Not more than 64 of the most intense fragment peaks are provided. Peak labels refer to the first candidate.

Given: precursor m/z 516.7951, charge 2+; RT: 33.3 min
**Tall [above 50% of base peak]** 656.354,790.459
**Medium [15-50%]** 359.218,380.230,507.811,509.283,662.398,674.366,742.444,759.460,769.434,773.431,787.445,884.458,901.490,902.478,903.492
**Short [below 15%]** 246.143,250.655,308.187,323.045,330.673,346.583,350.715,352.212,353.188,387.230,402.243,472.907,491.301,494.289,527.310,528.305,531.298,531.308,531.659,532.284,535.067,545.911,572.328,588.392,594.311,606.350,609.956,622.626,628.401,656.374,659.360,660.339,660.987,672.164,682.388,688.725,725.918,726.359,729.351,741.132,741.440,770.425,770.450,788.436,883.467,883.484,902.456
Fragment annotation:
y2	246.143
y5	662.398
y6	790.459
b5	674.366
b6	787.445
b7	901.490
y6-NH3	773.431
b4-H2O	509.283
b5-H2O	656.354
b6-H2O	769.434
b6-NH3	770.425
b7-H2O	883.484
b7-NH3	884.458
internal RFIN	531.308
Peptide call: EIQRFINL [99%]
Formula: C47H77N13O13
Calculated mass: 1031.5764 Da
Error: -0.7 ppm
Intensity explained: 47%
Bonds covered: 5 of 7
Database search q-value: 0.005
Source protein: Cytochrome P450 2E1 (Cyp2e1, Q05421)
Location: 356-363
Protein's organism: Mus musculus
Measured neutral mass: 1031.576 Da
Order taken from the database: E1-I2, R4-F5

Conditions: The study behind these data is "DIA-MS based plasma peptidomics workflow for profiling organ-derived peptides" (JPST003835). Sampled organism(s): Mus musculus. Experimental condition: material: liver; extract: endogenous peptide extract. Prep note: protease digestion skipped. Recorded on timsTOF HT.